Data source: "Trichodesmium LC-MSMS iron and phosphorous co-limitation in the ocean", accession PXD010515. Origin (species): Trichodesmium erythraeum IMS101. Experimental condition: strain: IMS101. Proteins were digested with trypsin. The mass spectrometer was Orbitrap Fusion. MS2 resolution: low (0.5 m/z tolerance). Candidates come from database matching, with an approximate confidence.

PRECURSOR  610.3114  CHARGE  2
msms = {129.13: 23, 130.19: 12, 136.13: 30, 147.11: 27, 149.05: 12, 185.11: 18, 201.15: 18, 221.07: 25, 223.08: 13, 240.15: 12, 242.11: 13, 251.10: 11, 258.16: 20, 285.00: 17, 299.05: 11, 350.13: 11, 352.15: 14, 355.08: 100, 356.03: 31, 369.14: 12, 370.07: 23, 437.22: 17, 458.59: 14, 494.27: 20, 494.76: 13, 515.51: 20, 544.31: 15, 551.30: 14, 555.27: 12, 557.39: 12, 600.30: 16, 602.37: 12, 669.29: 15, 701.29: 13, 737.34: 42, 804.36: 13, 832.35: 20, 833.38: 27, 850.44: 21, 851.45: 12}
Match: MTHLADYLQK, 99%
Formula: C54H86N14O16S
Mass error: +1.3 ppm
Share of listed intensity explained: 43%
Cleavages seen: 6 of 9
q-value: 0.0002
Protein's organism: Trichodesmium erythraeum
Ions assigned:
737.34 y6+
136.13 Y immonium
833.38 y7-NH3+
147.11 y1+
370.07 b3+
129.13 y1-H2O+
850.44 y7+
258.16 y2-NH3+
832.35 b7+
494.27 y8++
669.29 b6+
551.30 y4+
352.15 b3-H2O+
804.36 a7+
369.14 y6++
851.45 y7+ isotope